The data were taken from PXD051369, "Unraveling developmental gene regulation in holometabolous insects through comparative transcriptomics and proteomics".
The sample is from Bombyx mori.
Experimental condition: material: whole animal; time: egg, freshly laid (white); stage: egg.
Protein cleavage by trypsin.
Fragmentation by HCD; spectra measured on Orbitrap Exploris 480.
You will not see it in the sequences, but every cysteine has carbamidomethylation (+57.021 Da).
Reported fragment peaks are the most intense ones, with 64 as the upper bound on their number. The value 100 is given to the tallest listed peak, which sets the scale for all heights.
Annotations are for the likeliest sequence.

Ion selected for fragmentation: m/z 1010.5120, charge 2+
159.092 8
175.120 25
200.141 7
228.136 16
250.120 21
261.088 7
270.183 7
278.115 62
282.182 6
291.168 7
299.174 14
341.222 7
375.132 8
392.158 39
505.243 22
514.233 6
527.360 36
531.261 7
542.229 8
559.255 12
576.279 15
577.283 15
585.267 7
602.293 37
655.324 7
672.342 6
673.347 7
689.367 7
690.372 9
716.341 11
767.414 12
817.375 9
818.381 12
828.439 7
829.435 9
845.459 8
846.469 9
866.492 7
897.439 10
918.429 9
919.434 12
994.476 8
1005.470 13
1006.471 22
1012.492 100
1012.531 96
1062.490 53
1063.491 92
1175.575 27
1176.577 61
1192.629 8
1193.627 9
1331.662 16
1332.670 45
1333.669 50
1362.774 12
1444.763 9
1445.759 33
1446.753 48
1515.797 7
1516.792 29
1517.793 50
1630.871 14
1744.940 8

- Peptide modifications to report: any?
  Yes, as follows: formylation on K7.

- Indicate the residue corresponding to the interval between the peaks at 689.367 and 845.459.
  Gap 156.092: lysine (K) with formylation, residue mass 156.090.

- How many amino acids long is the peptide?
  Residues: 18.

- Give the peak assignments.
  175.120 -> y(1) | 250.120 -> a(2) | 261.088 -> b(2)-NH3 | 278.115 -> b(2) | 299.174 -> int NLA | 341.222 -> int ALK(+27.99) | 375.132 -> b(3)-NH3 | 392.158 -> b(3) | 505.243 -> b(4) | 559.255 -> b(5)-NH3 | 576.279 -> b(5) | 585.267 -> y(5)-NH3 | 602.293 -> y(5) | 672.342 -> b(6)-NH3 | 689.367 -> b(6) | 716.341 -> y(6) | 817.375 -> y(7) | 828.439 -> b(7)-NH3 | 845.459 -> b(7) | 846.469 -> b(7) isotope | 918.429 -> y(8) | 1005.470 -> y(9) | 1062.490 -> y(10) | 1175.575 -> y(11) | 1331.662 -> y(12) | 1444.763 -> y(13) | 1515.797 -> b(14)

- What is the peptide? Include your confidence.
  NYNLALK(+27.99)LGSTTNPSNER
Confidence in the match: fairly confident
Alternative assignments: none

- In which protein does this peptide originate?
  Low molecular mass lipoprotein PBMHPC-23 (P09338), residues 119 to 136; number of other genes with the same peptide: 5.

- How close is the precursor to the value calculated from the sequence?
  The calculated m/z comes out at 1010.5083, for an error of +3.6 ppm.

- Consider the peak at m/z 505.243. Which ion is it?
  Peak at m/z 505.243, assigned b(4): the first 4 residues (NYNL), charge 1+.